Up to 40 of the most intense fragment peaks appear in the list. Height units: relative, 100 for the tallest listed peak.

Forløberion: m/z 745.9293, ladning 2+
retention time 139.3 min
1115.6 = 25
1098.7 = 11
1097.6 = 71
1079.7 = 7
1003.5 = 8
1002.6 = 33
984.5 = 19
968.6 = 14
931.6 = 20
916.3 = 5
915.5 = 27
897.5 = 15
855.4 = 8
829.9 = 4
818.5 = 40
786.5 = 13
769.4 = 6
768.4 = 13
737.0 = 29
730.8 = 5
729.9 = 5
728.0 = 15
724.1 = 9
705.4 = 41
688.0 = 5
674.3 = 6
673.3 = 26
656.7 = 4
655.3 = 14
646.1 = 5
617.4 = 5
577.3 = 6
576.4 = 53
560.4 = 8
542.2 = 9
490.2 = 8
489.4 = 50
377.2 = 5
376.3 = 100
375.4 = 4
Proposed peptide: SLETEILESLK[TMT6plex] - 0.99
Modified residues: a TMT 6/10/11-plex tag on K11; Molecular formula: C63[13C]4H116N13[15N]O23; Calculated monoisotopic mass: 1489.8442 Da; Bonds covered: 7 of 10; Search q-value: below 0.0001; Protein's organism: Homo sapiens; Neutral mass: 1489.844 Da; Residues the ladder does not order: S1-L2, E3-E5
Annotation: 376.3 -> y1, 377.2 -> y1 iso1, 489.4 -> y2, 490.2 -> y2 iso1, 542.2 -> b5-H2O, 560.4 -> b5, 576.4 -> y3, 577.3 -> y3 iso1, 646.1 -> y9++, 655.3 -> b6-H2O, 673.3 -> b6, 674.3 -> b6 iso1, 705.4 -> y4, 737.0 -> parent-H2O++, 768.4 -> b7-H2O, 786.5 -> b7, 818.5 -> y5, 897.5 -> b8-H2O, 915.5 -> b8, 916.3 -> b8 iso1, 931.6 -> y6, 984.5 -> b9-H2O, 1002.6 -> b9, 1003.5 -> b9 iso1, 1097.6 -> b10-H2O, 1098.7 -> b10-H2O iso1, 1115.6 -> b10

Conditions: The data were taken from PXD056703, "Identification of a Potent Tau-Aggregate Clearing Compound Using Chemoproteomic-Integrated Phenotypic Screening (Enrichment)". Organism: Homo sapiens. The sample: strain: SH-SY5Y; material: cell lysate; extract: streptavidin enrichment of probe-labelled proteins. Digestion: trypsin. Setup: Orbitrap Fusion Lumos, CID. MS2 resolution: low (0.5 m/z tolerance).